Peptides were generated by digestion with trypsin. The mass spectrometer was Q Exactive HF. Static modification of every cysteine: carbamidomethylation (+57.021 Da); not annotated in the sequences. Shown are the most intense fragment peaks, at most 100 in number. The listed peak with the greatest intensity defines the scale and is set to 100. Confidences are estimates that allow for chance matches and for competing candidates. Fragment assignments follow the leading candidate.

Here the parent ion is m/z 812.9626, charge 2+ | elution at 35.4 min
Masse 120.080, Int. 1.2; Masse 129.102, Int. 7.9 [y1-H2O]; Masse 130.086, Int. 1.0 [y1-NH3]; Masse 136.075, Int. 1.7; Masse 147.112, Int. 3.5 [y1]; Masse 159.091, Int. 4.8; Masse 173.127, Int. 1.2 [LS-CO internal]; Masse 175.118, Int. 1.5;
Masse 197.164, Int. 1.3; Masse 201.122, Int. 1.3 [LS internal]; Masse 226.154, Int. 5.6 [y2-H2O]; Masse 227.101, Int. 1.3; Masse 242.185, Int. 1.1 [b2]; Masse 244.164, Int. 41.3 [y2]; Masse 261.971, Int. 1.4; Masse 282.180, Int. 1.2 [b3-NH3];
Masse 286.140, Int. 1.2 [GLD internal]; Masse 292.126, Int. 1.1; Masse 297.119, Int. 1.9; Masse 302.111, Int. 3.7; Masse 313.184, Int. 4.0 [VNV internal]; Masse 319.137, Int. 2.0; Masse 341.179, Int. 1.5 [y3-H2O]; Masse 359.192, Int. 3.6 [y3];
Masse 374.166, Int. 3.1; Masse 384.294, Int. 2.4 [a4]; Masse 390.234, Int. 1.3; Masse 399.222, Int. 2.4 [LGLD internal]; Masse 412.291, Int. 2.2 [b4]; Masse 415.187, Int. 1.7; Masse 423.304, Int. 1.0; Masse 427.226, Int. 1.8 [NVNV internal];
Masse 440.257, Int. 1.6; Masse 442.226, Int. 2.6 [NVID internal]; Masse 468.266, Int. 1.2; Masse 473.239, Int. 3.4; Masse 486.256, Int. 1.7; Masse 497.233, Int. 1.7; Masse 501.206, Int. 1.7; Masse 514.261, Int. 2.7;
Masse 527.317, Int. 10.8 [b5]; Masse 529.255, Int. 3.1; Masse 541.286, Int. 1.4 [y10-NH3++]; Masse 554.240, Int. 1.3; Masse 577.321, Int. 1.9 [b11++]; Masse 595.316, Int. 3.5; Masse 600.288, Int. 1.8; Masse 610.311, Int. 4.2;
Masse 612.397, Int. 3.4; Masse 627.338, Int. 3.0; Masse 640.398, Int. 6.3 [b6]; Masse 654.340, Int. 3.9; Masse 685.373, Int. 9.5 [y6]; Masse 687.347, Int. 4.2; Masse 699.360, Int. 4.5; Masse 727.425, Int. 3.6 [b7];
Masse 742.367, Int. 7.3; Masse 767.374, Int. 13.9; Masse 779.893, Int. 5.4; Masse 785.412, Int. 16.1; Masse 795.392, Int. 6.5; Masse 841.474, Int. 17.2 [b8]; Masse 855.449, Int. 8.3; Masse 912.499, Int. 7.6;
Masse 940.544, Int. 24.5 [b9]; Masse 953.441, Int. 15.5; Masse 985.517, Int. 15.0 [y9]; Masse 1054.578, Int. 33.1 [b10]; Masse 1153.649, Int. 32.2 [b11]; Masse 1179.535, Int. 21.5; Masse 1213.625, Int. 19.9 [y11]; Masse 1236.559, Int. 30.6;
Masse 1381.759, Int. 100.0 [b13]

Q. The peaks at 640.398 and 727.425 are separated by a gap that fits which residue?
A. Measured gap 87.027 versus residue mass 87.032: a match to serine (S).

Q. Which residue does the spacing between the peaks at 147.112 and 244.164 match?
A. The difference is 97.052, which corresponds to proline (P), residue mass 97.053.

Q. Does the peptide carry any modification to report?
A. No.

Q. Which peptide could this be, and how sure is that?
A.
1. KLGLDLSNVNVIDPK, 99%

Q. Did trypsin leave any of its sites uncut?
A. 1, namely after K1.

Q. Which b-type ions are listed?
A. b2, b4, b5, b6, b7, b8, b9, b10, b11 and b13.